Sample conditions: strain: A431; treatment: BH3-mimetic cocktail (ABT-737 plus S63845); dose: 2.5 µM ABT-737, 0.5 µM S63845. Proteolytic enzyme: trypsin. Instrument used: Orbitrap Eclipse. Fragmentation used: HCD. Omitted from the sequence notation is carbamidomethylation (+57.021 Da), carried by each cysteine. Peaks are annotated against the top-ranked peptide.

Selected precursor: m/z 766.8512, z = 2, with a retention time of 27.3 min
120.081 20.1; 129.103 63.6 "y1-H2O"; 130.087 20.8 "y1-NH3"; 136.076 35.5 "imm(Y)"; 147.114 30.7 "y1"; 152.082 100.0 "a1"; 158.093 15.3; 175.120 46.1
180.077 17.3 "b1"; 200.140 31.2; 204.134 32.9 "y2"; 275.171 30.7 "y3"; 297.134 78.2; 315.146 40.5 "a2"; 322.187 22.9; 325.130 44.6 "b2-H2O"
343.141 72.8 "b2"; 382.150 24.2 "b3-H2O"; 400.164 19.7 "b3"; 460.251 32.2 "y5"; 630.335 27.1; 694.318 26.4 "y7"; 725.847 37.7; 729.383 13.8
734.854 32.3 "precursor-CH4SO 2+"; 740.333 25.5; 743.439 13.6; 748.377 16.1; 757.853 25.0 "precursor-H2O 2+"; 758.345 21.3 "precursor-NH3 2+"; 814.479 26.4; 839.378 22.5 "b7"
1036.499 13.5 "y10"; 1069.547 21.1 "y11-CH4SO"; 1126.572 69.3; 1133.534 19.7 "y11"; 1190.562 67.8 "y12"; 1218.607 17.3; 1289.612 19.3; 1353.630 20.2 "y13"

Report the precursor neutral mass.
1531.688 Da, found by subtracting 1.00728 from the m/z and multiplying the difference by 2.

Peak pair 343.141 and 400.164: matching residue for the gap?
Delta = 57.023; match: glycine (G) (residue mass 57.021).

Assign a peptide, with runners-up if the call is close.
[Acetyl]-HYGPGWVSM[Oxidation]ANAGK
Estimated confidence: highly likely, 85%

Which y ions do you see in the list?
y1, y2, y3, y5, y7, y10, y11, y12 and y13.

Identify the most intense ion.
m/z 152.082 is labelled a1, which refers to the first residue (H), charge 1+, minus CO.

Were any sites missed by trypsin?
Zero.

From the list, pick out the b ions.
b1, b2, b3 and b7.